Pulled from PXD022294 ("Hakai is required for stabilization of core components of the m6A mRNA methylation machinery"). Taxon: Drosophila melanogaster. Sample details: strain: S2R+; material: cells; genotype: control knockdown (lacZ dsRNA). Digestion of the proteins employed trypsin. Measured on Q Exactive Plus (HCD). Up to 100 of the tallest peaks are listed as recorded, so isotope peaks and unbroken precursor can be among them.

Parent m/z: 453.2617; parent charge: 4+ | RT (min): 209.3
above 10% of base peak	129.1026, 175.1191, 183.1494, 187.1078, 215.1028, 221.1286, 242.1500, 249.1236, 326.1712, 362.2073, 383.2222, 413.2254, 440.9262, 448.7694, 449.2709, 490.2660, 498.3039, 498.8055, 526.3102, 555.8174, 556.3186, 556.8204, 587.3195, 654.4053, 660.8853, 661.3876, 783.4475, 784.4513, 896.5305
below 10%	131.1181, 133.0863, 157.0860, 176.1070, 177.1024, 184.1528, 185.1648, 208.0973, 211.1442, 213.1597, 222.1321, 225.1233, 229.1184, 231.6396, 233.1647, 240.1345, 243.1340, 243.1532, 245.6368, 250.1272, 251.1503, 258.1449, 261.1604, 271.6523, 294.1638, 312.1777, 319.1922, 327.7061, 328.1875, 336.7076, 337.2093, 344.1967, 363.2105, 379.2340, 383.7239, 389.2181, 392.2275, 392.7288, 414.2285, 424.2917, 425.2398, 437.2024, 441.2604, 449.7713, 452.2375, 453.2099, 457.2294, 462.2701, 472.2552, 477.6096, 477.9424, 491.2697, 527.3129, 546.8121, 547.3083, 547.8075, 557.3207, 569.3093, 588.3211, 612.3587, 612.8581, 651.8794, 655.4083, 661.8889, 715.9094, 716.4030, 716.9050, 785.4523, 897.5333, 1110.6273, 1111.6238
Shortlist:
  TFIQPIDVIEKLTHR | 0.99
Molecular formula: C83H136N22O23
Precursor mass error: +1.6 ppm
Share of listed intensity explained: 92%
Bonds covered: 13 of 14
Neutral mass: 1809.018 Da
Order not shown by the fragments: T1-F2
Peak assignments: 175.12 y1, 176.11 y4+++, 183.15 internal PI-CO, 184.15 internal PI-CO 13C, 185.16 internal VI-CO, 187.11 internal DV-CO, 211.14 internal PI, 213.16 internal VI, 215.10 internal DV, 221.13 a2, 222.13 a2 13C, 225.12 internal IE-H2O, 229.12 internal ID, 233.16 internal FI-CO, 240.13 internal EK-H2O, 242.15 internal IQ, 243.13 internal IE, 243.15 internal IQ 13C, 249.12 b2, 250.13 b2 13C, 258.14 internal EK, 261.16 internal FI, 312.18 y2, 319.19 y5-NH3++, 326.17 internal PID, 327.71 y5++, 328.19 internal IDV, 344.20 b3-H2O, 362.21 b3, 363.21 b3 13C, 383.22 y6-H2O++, 383.72 y6-H2O++ 13C, 389.22 internal FIQ, 392.23 y6++, 392.73 y6++ 13C, 413.23 y3, 414.23 y3 13C, 425.24 internal PIDV, 440.93 y11+++, 441.26 y11+++ 13C, 448.77 y7++, 449.27 y7++ 13C, 449.77 y7++ 13C2, 457.23 internal DVIE, 462.27 a4, 472.26 b4-H2O, 490.27 b4, 491.27 b4 13C, 498.30 y8++, 498.81 y8++ 13C, 526.31 y4, 527.31 y4 13C, 546.81 y9-H2O++, 547.31 y9-NH3++, 547.81 y9-NH3++ 13C, 555.82 y9++, 556.32 y9++ 13C, 556.82 y9++ 13C2, 557.32 y9++ 13C3, 569.31 b5-H2O, 587.32 b5, 588.32 b5 13C, 612.36 y10++, 612.86 y10++ 13C, 651.88 y11-H2O++, 654.41 y5, 655.41 y5 13C, 660.89 y11++, 661.39 y11++ 13C, 661.89 y11++ 13C2, 715.91 y12-H2O++, 716.40 y12-NH3++, 716.91 y12-NH3++ 13C, 783.45 y6, 784.45 y6 13C, 785.45 y6 13C2, 896.53 y7, 897.53 y7 13C, 1110.63 y9, 1111.62 y9 13C